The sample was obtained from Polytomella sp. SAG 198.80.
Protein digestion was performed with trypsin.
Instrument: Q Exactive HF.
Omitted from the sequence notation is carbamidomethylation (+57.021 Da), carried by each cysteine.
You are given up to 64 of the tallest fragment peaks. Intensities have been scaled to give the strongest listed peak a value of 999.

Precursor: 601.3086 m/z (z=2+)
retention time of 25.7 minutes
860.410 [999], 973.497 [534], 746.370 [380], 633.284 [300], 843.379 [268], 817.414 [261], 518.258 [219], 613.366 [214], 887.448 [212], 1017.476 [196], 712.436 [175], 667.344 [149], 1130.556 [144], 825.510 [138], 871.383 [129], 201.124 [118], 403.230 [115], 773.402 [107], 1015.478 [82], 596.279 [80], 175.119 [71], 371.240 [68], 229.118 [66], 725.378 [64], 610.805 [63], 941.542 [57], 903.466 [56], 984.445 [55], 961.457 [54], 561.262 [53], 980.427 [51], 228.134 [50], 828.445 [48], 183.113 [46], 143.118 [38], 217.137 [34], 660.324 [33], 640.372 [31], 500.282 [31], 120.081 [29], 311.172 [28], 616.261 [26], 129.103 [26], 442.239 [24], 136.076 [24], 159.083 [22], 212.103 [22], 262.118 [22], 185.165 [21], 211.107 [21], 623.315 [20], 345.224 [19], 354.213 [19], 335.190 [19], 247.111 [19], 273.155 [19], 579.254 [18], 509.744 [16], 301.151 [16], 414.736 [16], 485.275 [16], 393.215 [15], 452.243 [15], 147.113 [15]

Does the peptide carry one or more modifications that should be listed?
Negative.

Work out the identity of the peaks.
175.119 y1 +R, 403.230 y3 +VE, 518.258 y4 +D, 633.284 y5 +D, 746.370 y6 +L, 860.410 y7 +N, 973.497 y8 +I, 229.118 b2 +EV, 616.261 y5-NH3, 843.379 y7-NH3, 211.107 b2-H2O, 201.124 a2, 228.134 internal IN

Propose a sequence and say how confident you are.
1) EVINLDDVER 99%

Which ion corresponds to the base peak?
At m/z 860.410: y7, corresponding to the last 7 residues (NLDDVER), charge 1+.

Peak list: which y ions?
y1, y3, y4, y5, y6, y7 and y8.

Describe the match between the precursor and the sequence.
Error +3.3 ppm vs. calculated m/z 601.3066.

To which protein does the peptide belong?
Peptidase M41 domain-containing protein (PPAR00522_LOCUS12545, A0A7S0V0W5, Polytomella parva), residues 32 to 41.